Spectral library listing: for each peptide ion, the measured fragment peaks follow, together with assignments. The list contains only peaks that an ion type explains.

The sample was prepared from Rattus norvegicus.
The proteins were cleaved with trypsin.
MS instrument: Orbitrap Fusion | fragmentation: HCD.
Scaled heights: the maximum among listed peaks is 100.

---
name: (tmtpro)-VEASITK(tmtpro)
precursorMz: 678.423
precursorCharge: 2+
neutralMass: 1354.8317
msms:
- {mz: 451.320, RelativeIntensity: 100.0, ion: "y1"}
- {mz: 305.214, RelativeIntensity: 59.1, ion: "tag ion"}
- {mz: 905.527, RelativeIntensity: 45.3, ion: "b6"}
- {mz: 404.283, RelativeIntensity: 34.1, ion: "b1"}
- {mz: 376.288, RelativeIntensity: 21.9, ion: "a1"}
- {mz: 691.395, RelativeIntensity: 20.7, ion: "b4"}
- {mz: 552.367, RelativeIntensity: 20.7, ion: "y2"}
- {mz: 533.325, RelativeIntensity: 16.3, ion: "b2"}
- {mz: 804.478, RelativeIntensity: 10.6, ion: "b5"}
- {mz: 823.521, RelativeIntensity: 10.2, ion: "y5"}
- {mz: 752.484, RelativeIntensity: 10.2, ion: "y4"}
- {mz: 604.363, RelativeIntensity: 10.0, ion: "b3"}
- {mz: 952.564, RelativeIntensity: 9.1, ion: "y6"}
- {mz: 669.418, RelativeIntensity: 7.8, ion: "precursor-H2O++"}
- {mz: 665.452, RelativeIntensity: 6.0, ion: "y3"}
- {mz: 786.469, RelativeIntensity: 5.1, ion: "b5-H2O"}
- {mz: 673.384, RelativeIntensity: 4.6, ion: "b4-H2O"}
- {mz: 776.484, RelativeIntensity: 4.2, ion: "a5"}
- {mz: 887.518, RelativeIntensity: 4.2, ion: "b6-H2O"}
Confidence: almost certain

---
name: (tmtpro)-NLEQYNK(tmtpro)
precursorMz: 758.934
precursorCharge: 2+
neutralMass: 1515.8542
msms:
- {mz: 419.257, RelativeIntensity: 100.0, ion: "b1"}
- {mz: 661.384, RelativeIntensity: 77.1, ion: "b3"}
- {mz: 451.320, RelativeIntensity: 71.7, ion: "y1"}
- {mz: 789.442, RelativeIntensity: 63.9, ion: "b4"}
- {mz: 305.214, RelativeIntensity: 61.7, ion: "tag ion"}
- {mz: 565.363, RelativeIntensity: 56.7, ion: "y2"}
- {mz: 728.426, RelativeIntensity: 46.9, ion: "y3"}
- {mz: 532.341, RelativeIntensity: 40.5, ion: "b2"}
- {mz: 856.484, RelativeIntensity: 28.9, ion: "y4"}
- {mz: 504.346, RelativeIntensity: 25.1, ion: "a2"}
- {mz: 952.505, RelativeIntensity: 24.2, ion: "b5"}
- {mz: 985.527, RelativeIntensity: 19.2, ion: "y5"}
- {mz: 1066.549, RelativeIntensity: 19.0, ion: "b6"}
- {mz: 750.421, RelativeIntensity: 17.1, ion: "precursor-NH3++"}
- {mz: 761.448, RelativeIntensity: 15.2, ion: "a4"}
- {mz: 391.262, RelativeIntensity: 15.1, ion: "a1"}
- {mz: 924.510, RelativeIntensity: 14.7, ion: "a5"}
- {mz: 839.458, RelativeIntensity: 13.1, ion: "y4-NH3"}
- {mz: 1098.611, RelativeIntensity: 12.1, ion: "y6"}
- {mz: 633.388, RelativeIntensity: 12.0, ion: "a3"}
- {mz: 968.500, RelativeIntensity: 5.6, ion: "y5-NH3"}
- {mz: 838.474, RelativeIntensity: 5.5, ion: "y4-H2O"}
- {mz: 548.336, RelativeIntensity: 5.4, ion: "y2-NH3"}
- {mz: 749.927, RelativeIntensity: 5.4, ion: "precursor-H2O++"}
- {mz: 371.192, RelativeIntensity: 5.2, ion: "int LEQ"}
- {mz: 644.355, RelativeIntensity: 4.2, ion: "b3-NH3"}
Confidence: almost certain

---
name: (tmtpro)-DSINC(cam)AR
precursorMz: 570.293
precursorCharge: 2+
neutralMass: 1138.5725
msms:
- {mz: 720.345, RelativeIntensity: 100.0, ion: "y6"}
- {mz: 175.119, RelativeIntensity: 34.1, ion: "y1"}
- {mz: 507.273, RelativeIntensity: 17.7, ion: "b2"}
- {mz: 620.357, RelativeIntensity: 16.5, ion: "b3"}
- {mz: 420.241, RelativeIntensity: 14.7, ion: "b1"}
- {mz: 503.203, RelativeIntensity: 13.5, ion: "y4-NH3"}
- {mz: 734.400, RelativeIntensity: 12.7, ion: "b4"}
- {mz: 158.092, RelativeIntensity: 10.6, ion: "y1-NH3"}
- {mz: 389.160, RelativeIntensity: 9.7, ion: "y3-NH3"}
- {mz: 246.156, RelativeIntensity: 6.8, ion: "y2"}
- {mz: 520.230, RelativeIntensity: 5.9, ion: "y4"}
- {mz: 592.362, RelativeIntensity: 5.4, ion: "a3"}
- {mz: 406.186, RelativeIntensity: 4.6, ion: "y3"}
- {mz: 305.214, RelativeIntensity: 3.9, ion: "tag ion"}
- {mz: 229.130, RelativeIntensity: 3.6, ion: "y2-NH3"}
- {mz: 489.262, RelativeIntensity: 3.1, ion: "b2-H2O"}
Confidence: almost certain